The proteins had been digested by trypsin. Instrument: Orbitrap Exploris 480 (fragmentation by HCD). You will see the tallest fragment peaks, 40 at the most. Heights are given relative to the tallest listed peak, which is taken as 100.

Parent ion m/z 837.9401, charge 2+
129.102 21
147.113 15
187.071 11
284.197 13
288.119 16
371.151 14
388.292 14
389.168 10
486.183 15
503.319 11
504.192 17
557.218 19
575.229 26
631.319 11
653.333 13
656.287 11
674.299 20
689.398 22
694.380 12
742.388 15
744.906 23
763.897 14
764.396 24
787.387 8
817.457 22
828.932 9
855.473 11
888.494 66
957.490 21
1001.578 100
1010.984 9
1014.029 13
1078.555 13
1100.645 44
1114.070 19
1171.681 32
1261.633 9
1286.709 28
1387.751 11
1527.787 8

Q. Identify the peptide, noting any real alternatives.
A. ADTTDAVLAQWDKIK 99%

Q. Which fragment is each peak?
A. 147.113 -> y1 +K | 388.292 -> y3 +KI | 503.319 -> y4 +D | 689.398 -> y5 +W | 817.457 -> y6 +Q | 888.494 -> y7 +A | 1001.578 -> y8 +L | 1100.645 -> y9 +V | 1171.681 -> y10 +A | 1286.709 -> y11 +D | 1387.751 -> y12 +T | 694.380 -> y12++ | 744.906 -> y13++ +T | 187.071 -> b2 +AD | 288.119 -> b3 +T | 389.168 -> b4 +T | 504.192 -> b5 +D | 575.229 -> b6 +A | 674.299 -> b7 +V | 787.387 -> b8 +L | 129.102 -> y1-H2O | 486.183 -> b5-H2O | 557.218 -> b6-H2O | 656.287 -> b7-H2O | 828.932 -> prec-H2O++ | 284.197 -> AVL internal